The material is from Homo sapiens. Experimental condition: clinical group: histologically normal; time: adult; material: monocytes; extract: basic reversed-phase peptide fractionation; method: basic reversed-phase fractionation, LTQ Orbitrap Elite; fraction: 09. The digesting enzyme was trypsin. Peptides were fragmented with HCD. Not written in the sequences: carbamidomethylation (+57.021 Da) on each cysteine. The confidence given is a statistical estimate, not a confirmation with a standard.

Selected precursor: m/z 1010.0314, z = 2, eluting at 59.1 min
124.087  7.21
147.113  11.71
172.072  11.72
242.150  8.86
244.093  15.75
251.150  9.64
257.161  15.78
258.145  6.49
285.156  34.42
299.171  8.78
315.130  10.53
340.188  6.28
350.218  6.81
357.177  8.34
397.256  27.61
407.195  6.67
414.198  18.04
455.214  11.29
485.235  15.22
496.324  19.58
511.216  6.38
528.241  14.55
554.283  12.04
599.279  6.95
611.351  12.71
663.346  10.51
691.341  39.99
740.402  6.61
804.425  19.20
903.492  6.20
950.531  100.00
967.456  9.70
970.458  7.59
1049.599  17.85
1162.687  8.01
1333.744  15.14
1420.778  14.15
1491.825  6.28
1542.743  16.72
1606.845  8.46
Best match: [+43.0058]-AGLQDASGNLVPLEDVHIK (0.99)
Chemical formula: C87H143N25O30; Calculated mass: 2018.0433 Da; Precursor error: +2.5 ppm; Share of listed intensity explained: 83%; Protein match: Protein mono-ADP-ribosyltransferase PARP4 (PARP4, Q9UKK3); Protein's organism: Homo sapiens; Precursor neutral mass: 2018.048 Da; Order not fixed by the main ion series: A1-G2, G8-N9, P12-E14, H17-I18
Assigned peaks: y1 at 147.113, b2 at 172.072, int(LQ) at 242.150, int(QD) at 244.093, int(HI) at 251.150, a3 at 257.161, b3 at 285.156, int(GLQ) at 299.171, int(QDA) at 315.130, int(PLE) at 340.188, int(VHI) at 350.218, int(LQD) at 357.177, y3 at 397.256, int(GLQD) at 414.198, int(PLED) at 455.214, y4 at 496.324, b5-NH3 at 511.216, b5 at 528.241, int(PLEDV) at 554.283, b6 at 599.279, y5 at 611.351, int(PLEDVH) at 691.341, y8 at 950.531, b10 at 970.458, y9 at 1049.599, y10 at 1162.687, y12 at 1333.744, y13 at 1420.778, y14 at 1491.825, y15 at 1606.845